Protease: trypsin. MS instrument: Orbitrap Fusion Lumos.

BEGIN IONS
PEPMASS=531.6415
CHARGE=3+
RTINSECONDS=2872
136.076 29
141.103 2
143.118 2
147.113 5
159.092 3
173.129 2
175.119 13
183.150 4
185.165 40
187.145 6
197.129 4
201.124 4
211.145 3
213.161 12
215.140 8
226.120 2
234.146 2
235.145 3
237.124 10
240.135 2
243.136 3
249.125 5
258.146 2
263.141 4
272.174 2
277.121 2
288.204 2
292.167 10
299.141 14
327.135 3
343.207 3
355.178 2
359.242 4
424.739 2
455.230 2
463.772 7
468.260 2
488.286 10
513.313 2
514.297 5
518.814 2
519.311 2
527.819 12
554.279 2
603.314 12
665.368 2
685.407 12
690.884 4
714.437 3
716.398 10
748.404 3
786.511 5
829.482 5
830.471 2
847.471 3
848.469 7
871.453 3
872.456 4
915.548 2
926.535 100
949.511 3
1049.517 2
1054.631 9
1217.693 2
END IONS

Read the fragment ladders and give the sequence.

The precursor appears at m/z 531.6415 with charge 3+; its neutral mass is 1591.903 Da.

y series, C-terminal end first, starting from the mass of water plus a proton (19.018):
y1 175.119: +156.101 = R
y2 288.204: +113.085 = L/I
y3 359.242: +71.038 = A
y4 488.286: +129.044 = E
y5 603.314: +115.028 = D
y6 716.398: +113.084 = L/I
y7 829.482: +113.084 = L/I
y8 926.535: +97.053 = P
y9 1054.631: +128.096 = K
y10 1217.693: +163.062 = Y
How far from the last y ion to MH+? 375.22 = a gap of unknown composition

Combined: <375.22>YKPLLDEALR. These steps give only the mass of each gap. Leu and Ile weigh the same, so both are written L.

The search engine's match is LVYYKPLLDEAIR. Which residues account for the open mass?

375.22: LVY, 375.216 by calculation
Whole peptide: calculated 1591.897 Da, measured 1591.903.

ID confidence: 0.99
Peak assignments: imm. Y at 136.076, y1 at 175.119, int. PL-CO at 183.150, a2 at 185.165, int. PL at 211.145, b2 at 213.161, int. VY-CO at 235.145, int. VY at 263.141, y2 at 288.204, int. YK at 292.167, int. YY-CO at 299.141, int. YY at 327.135, y3 at 359.242, int. YYK at 455.230, y8^2+ at 463.772, y4 at 488.286, y9-H2O^2+ at 518.814, y9-NH3^2+ at 519.311, y9^2+ at 527.819, y5 at 603.314, y11^2+ at 690.884, y6 at 716.398, y7 at 829.482, y8 at 926.535, y9 at 1054.631, y10 at 1217.693